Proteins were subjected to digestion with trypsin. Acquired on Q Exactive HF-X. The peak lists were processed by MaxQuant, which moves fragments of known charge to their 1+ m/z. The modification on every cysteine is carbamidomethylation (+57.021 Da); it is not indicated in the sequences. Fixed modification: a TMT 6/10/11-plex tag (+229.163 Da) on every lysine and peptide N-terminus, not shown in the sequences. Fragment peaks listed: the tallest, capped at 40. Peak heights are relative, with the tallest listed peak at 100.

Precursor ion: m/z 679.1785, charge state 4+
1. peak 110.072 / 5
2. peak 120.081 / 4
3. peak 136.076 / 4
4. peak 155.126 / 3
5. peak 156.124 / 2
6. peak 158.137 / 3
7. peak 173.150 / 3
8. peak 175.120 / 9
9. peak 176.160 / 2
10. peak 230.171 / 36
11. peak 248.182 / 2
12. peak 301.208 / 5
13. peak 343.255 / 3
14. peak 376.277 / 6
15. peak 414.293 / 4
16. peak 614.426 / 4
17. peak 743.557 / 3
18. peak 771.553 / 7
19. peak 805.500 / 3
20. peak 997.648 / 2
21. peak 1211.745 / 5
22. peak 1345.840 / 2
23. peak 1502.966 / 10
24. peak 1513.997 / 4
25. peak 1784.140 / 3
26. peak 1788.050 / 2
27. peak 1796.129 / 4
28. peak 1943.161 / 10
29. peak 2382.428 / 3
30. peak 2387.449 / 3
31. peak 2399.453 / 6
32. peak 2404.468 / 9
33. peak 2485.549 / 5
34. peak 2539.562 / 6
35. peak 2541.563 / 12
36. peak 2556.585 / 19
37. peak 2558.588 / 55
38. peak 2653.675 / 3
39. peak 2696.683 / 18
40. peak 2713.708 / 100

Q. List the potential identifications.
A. ALKPEVDKLNIMAAKR - confident, 99%

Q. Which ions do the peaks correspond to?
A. y1 (175.12), cleaved tag (230.17), b1 (301.21), b2 (414.29), a3 (743.56), b3 (771.55), y5 (805.50), b5 (997.65), b7 (1211.75), y9 (1502.97), b10 (1796.13), y13 (1943.16), p (2713.71)

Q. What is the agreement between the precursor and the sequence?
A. Theory gives m/z 679.1788; the error is then -0.4 ppm.

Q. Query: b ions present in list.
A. b1, b2, b3, b5, b7 and b10.

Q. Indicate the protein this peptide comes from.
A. Catenin alpha-1 (CTNNA1, P35221), residues 179 to 194.